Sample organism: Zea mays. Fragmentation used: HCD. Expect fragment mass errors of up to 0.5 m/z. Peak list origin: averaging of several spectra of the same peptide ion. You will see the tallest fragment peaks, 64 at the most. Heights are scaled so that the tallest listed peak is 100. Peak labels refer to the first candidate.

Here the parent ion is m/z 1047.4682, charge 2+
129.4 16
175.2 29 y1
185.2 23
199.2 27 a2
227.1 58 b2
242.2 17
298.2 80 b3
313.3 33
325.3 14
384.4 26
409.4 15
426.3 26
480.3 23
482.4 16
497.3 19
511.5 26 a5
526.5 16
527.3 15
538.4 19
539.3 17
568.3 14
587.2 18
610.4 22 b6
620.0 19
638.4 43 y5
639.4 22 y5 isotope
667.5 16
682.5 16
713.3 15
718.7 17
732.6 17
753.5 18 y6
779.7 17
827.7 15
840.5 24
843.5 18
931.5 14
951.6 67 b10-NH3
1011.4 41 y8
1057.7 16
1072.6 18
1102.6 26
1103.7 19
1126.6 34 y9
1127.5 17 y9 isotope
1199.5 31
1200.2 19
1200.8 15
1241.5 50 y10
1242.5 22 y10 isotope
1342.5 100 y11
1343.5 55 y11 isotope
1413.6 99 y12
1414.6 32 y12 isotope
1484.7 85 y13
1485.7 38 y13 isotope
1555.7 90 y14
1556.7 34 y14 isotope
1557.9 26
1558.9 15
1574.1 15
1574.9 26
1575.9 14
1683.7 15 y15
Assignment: LLALQAAATDDEEDC(+57.02)TSDR
Chance of being right: 99%
Chemical formula: C83H136N24O37S | Explained intensity: 59%